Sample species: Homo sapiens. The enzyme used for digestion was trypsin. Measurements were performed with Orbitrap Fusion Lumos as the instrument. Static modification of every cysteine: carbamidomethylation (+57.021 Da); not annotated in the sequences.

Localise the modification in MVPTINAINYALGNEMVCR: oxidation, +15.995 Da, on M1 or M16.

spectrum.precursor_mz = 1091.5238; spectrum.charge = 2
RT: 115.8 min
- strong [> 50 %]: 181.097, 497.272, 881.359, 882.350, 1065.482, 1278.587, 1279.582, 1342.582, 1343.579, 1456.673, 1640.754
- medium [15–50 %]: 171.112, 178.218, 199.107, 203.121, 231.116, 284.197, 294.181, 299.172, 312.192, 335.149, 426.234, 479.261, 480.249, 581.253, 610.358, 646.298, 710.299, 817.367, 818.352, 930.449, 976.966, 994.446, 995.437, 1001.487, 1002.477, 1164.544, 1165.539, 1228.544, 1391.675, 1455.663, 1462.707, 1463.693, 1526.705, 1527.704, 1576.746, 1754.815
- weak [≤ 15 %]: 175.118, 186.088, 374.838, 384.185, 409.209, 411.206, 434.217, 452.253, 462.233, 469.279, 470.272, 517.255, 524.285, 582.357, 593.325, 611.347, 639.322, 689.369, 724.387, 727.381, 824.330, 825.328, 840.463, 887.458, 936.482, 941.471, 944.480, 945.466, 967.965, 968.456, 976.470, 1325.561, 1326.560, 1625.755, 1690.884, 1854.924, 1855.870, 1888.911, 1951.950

Ion(s) y(7) at 881.359, y(11) at 1342.582 and y(14) at 1640.754: match for M16, no match for M1. The site of modification is M16; the peptide is MVPTINAINYALGNEM(+15.99)VCR.

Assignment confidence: very strong
Fragment matches: 175.118 y(1); 203.121 a(2); 231.116 b(2); 294.181 int PTI-H2O; 299.172 int INA; 312.192 int PTI; 335.149 y(2); 411.206 b(4)-H2O; 426.234 int PTIN; 434.217 y(3); 462.233 int AINY; 497.272 int PTINA; 517.255 y(4)-CH4SO; 524.285 b(5)-H2O; 581.253 y(4); 610.358 int PTINAI; 639.322 b(6)-NH3; 646.298 y(5)-CH4SO; 710.299 y(5); 727.381 b(7); 824.330 y(6); 840.463 b(8); 881.359 y(7); 930.449 y(8)-CH4SO; 967.965 y(17)-NH3++; 976.470 y(17)++; 994.446 y(8); 1001.487 y(9)-CH4SO; 1065.482 y(9); 1164.544 y(10)-CH4SO; 1165.539 y(10)-CH4SO M+1; 1228.544 y(10); 1278.587 y(11)-CH4SO; 1279.582 y(11)-CH4SO M+1; 1325.561 y(11)-NH3; 1326.560 y(11)-NH3 M+1; 1342.582 y(11); 1343.579 y(11) M+1; 1391.675 y(12)-CH4SO; 1455.663 y(12); 1456.673 y(12) M+1; 1462.707 y(13)-CH4SO; 1526.705 y(13); 1527.704 y(13) M+1; 1576.746 y(14)-CH4SO; 1640.754 y(14); 1951.950 y(17)